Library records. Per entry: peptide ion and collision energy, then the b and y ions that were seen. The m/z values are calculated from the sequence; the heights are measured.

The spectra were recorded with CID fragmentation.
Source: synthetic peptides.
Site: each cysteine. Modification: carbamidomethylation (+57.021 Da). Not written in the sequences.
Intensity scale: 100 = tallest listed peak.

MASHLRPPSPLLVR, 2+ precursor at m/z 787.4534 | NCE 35
274.187 = 1 <y2>
290.117 = 1 <b3>
387.271 = 1 <y3>
391.250 = 1 <y7++>
397.211 = 1 <b7++>
427.176 = 6 <b4>
439.777 = 1 <y8++>
445.737 = 1 <b8++>
489.253 = 1 <b9++>
500.355 = 1 <y4>
517.827 = 1 <y9++>
537.779 = 2 <b10++>
540.260 = 15 <b5>
574.369 = 4 <y10++>
594.321 = 16 <b11++>
597.408 = 4 <y5>
642.899 = 5 <y11++>
650.863 = 22 <b12++>
684.440 = 2 <y6>
696.361 = 37 <b6>
700.398 = 11 <b13++>
721.933 = 2 <y13++>
781.493 = 2 <y7>
878.546 = 100 <y8>
890.466 = 1 <b8>
977.499 = 4 <b9>
1034.647 = 1 <y9>
1074.551 = 1 <b10>
1147.731 = 1 <y10>
1187.635 = 5 <b11>
1284.790 = 1 <y11>
1300.719 = 6 <b12>
1371.822 = 9 <y12>
1399.788 = 23 <b13>
1442.859 = 1 <y13>

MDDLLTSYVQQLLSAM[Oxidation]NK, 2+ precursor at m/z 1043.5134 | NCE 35
362.102 = 2 <b3>
408.191 = 15 <y3>
475.186 = 3 <b4>
479.228 = 15 <y4>
566.260 = 100 <y5>
679.344 = 52 <y6>
689.317 = 8 <b6>
776.349 = 21 <b7>
792.428 = 66 <y7>
806.424 = 6 <y14++>
862.966 = 21 <y15++>
920.480 = 29 <y16++>
920.487 = 29 <y8>
939.413 = 22 <b8>
1048.546 = 4 <y9>
1147.614 = 62 <y10>
1166.540 = 10 <b10>
1294.598 = 36 <b11>
1310.677 = 25 <y11>
1397.709 = 31 <y12>
1407.682 = 35 <b12>
1498.757 = 40 <y13>
1520.766 = 34 <b13>
1611.841 = 14 <y14>
1678.836 = 25 <b15>
1825.871 = 13 <b16>

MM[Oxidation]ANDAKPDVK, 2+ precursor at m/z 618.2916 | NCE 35
246.181 = 50 <y2>
279.083 = 11 <b2>
329.200 = 1 <y6++>
350.120 = 7 <b3>
361.208 = 1 <y3>
389.665 = 1 <b7++>
438.191 = 1 <b8++>
443.735 = 1 <y8++>
458.261 = 46 <y4>
464.163 = 4 <b4>
479.254 = 5 <y9++>
495.705 = 1 <b9++>
545.239 = 3 <b10++>
552.771 = 7 <y10++>
579.190 = 16 <b5>
586.356 = 100 <y5>
650.227 = 10 <b6>
657.393 = 17 <y6>
772.420 = 9 <y7>
778.322 = 13 <b7>
875.375 = 1 <b8>
886.463 = 17 <y8>
957.500 = 26 <y9>
990.402 = 100 <b9>
1089.470 = 12 <b10>
1104.535 = 1 <y10>

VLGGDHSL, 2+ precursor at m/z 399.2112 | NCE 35
132.102 = 1 <y1>
213.160 = 34 <b2>
219.134 = 1 <y2>
236.114 = 1 <y4++>
270.181 = 2 <b3>
290.148 = 1 <b6++>
293.135 = 1 <y6++>
327.203 = 1 <b4>
333.664 = 4 <b7++>
349.677 = 2 <y7++>
356.193 = 1 <y3>
442.230 = 1 <b5>
471.220 = 1 <y4>
528.241 = 2 <y5>
579.289 = 1 <b6>
585.263 = 100 <y6>
666.321 = 1 <b7>
698.347 = 5 <y7>

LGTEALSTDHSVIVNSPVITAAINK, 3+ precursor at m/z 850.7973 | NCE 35
261.156 = 3 <y2>
272.160 = 1 <b3>
374.240 = 2 <y3>
401.203 = 1 <b4>
415.261 = 1 <y8++>
445.277 = 5 <y4>
463.787 = 26 <y9++>
472.240 = 3 <b5>
507.303 = 2 <y10++>
513.249 = 1 <b10++>
516.314 = 6 <y5>
556.765 = 3 <b11++>
564.325 = 4 <y11++>
585.324 = 6 <b6>
606.299 = 26 <b12++>
613.859 = 6 <y12++>
617.362 = 18 <y6>
662.841 = 38 <b13++>
670.401 = 17 <y13++>
672.356 = 1 <b7>
712.375 = 32 <b14++>
719.935 = 3 <y14++>
730.446 = 18 <y7>
763.451 = 2 <y15++>
769.396 = 25 <b15++>
773.404 = 1 <b8>
812.912 = 90 <b16++>
829.514 = 5 <y8>
831.981 = 2 <y16++>
861.439 = 1 <b17++>
888.431 = 1 <b9>
910.973 = 7 <b18++>
926.567 = 100 <y9>
940.018 = 8 <y18++>
967.515 = 12 <b19++>
983.534 = 24 <y19++>
1013.599 = 30 <y10>
1018.039 = 5 <b20++>
1025.490 = 1 <b10>
1040.076 = 17 <y20++>
1053.557 = 4 <b21++>
1075.594 = 9 <y21++>
1089.076 = 4 <b22++>
1112.522 = 2 <b11>
1127.642 = 44 <y11>
1140.116 = 1 <y22++>
1145.618 = 7 <b23++>
1190.640 = 3 <y23++>
1202.640 = 2 <b24++>
1211.590 = 35 <b12>
1226.710 = 19 <y12>
1324.674 = 21 <b13>
1339.794 = 18 <y13>
1423.743 = 10 <b14>
1438.863 = 1 <y14>
1537.786 = 4 <b15>
1624.818 = 7 <b16>

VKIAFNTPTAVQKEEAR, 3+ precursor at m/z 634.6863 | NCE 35
228.171 = 6 <b2>
246.156 = 5 <y2>
280.184 = 1 <b5++>
316.672 = 1 <y5++>
337.205 = 1 <b6++>
341.255 = 7 <b3>
375.199 = 1 <y3>
380.701 = 1 <y6++>
412.292 = 2 <b4>
430.235 = 1 <y7++>
436.255 = 1 <b8++>
465.754 = 1 <y8++>
504.241 = 3 <y4>
516.278 = 1 <y9++>
522.298 = 1 <b10++>
559.360 = 2 <b5>
564.804 = 6 <y10++>
615.328 = 5 <y11++>
672.349 = 9 <y12++>
673.403 = 1 <b6>
699.909 = 1 <b13++>
745.884 = 21 <y13++>
760.395 = 3 <y6>
764.430 = 1 <b14++>
774.451 = 1 <b7>
781.402 = 46 <y14++>
828.951 = 16 <b15++>
837.944 = 100 <y15++>
859.463 = 1 <y7>
864.470 = 1 <b16++>
871.504 = 1 <b8>
901.992 = 1 <y16++>
930.500 = 1 <y8>
972.551 = 1 <b9>
1031.548 = 1 <y9>
1043.588 = 1 <b10>
1128.601 = 4 <y10>
1142.657 = 1 <b11>
1229.648 = 1 <y11>
1270.715 = 1 <b12>
1343.691 = 1 <y12>
1490.760 = 1 <y13>

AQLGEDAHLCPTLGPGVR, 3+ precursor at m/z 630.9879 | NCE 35
200.103 = 7 <b2>
214.634 = 1 <y4++>
274.187 = 1 <y2>
299.687 = 1 <y6++>
313.187 = 5 <b3>
350.211 = 1 <y7++>
370.208 = 1 <b4>
398.737 = 5 <y8++>
428.262 = 2 <y4>
468.233 = 1 <b9++>
478.753 = 1 <y9++>
485.283 = 4 <y5>
499.251 = 1 <b5>
535.295 = 1 <y10++>
548.248 = 5 <b10++>
596.774 = 1 <b11++>
598.367 = 2 <y6>
603.824 = 1 <y11++>
614.278 = 2 <b6>
639.343 = 5 <y12++>
647.298 = 1 <b12++>
685.315 = 1 <b7>
696.856 = 3 <y13++>
699.415 = 1 <y7>
732.351 = 2 <b14++>
761.378 = 3 <y14++>
789.888 = 25 <y15++>
796.468 = 6 <y8>
809.388 = 1 <b16++>
822.374 = 1 <b8>
846.430 = 100 <y16++>
858.922 = 1 <b17++>
910.460 = 1 <y17++>
935.458 = 1 <b9>
956.498 = 1 <y9>
1069.582 = 1 <y10>
1095.489 = 2 <b10>
1206.641 = 1 <y11>
1463.695 = 1 <b14>